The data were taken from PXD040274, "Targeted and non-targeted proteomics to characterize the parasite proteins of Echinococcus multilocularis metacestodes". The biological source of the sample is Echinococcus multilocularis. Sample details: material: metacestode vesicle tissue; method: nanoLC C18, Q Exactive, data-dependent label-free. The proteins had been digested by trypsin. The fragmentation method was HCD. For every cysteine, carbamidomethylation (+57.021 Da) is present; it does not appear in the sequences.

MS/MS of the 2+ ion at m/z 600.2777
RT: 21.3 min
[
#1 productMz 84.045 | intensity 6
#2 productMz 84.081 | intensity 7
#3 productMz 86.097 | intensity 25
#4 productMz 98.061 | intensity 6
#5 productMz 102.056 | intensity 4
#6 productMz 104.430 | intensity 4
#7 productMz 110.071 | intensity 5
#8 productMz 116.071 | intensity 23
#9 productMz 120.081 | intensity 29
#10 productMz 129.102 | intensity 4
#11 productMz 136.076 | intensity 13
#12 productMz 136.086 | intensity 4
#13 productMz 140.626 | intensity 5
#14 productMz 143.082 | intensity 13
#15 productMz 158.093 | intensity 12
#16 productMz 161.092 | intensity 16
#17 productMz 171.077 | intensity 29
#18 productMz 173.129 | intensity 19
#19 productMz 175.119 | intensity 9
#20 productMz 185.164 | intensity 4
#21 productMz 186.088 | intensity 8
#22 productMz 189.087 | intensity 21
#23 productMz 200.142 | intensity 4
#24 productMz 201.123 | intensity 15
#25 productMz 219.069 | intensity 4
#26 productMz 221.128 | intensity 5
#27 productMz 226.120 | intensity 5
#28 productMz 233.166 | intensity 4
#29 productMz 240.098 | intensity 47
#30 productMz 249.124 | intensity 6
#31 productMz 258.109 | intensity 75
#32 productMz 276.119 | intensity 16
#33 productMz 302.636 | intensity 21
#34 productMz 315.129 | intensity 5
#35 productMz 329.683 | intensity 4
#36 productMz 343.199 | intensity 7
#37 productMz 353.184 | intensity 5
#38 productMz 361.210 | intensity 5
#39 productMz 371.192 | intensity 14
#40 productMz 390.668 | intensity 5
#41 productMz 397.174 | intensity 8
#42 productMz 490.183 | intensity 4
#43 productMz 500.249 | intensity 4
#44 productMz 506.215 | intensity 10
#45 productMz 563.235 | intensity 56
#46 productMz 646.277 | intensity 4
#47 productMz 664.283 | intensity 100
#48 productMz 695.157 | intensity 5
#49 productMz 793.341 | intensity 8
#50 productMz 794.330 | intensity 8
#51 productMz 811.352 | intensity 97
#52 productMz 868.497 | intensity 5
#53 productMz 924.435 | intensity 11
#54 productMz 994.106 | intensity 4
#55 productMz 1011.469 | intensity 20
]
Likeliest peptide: STSLFTGGNCR
Assignment confidence: almost certain
Other candidates: n/a
Modifications: only the fixed ones
Chemical formula: C48H78N16O18S
Precursor mass error: +0.6 ppm
Protein: Acetyl coenzyme A hydrolase transferase (EmuJ_001087900, A0A068YM40)
Protein positions: 109-119
Organism: Echinococcus multilocularis
Neutral mass: 1198.541 Da
Order taken from the database: S1-T2, G8-C10
Explained peaks:
175.12  y1
506.22  y4
563.24  y5
664.28  y6
811.35  y7
924.44  y8
1011.47  y9
189.09  b2
276.12  b3
158.09  y1-17
646.28  y6-18
793.34  y7-18
794.33  y7-17
397.17  y7-18^2+
171.08  b2-18
258.11  b3-18
371.19  b4-18
161.09  a2
173.13  SL-28 internal
201.12  SL internal
221.13  FT-28 internal
249.12  FT internal
86.10  Imm-L/I
120.08  Imm-F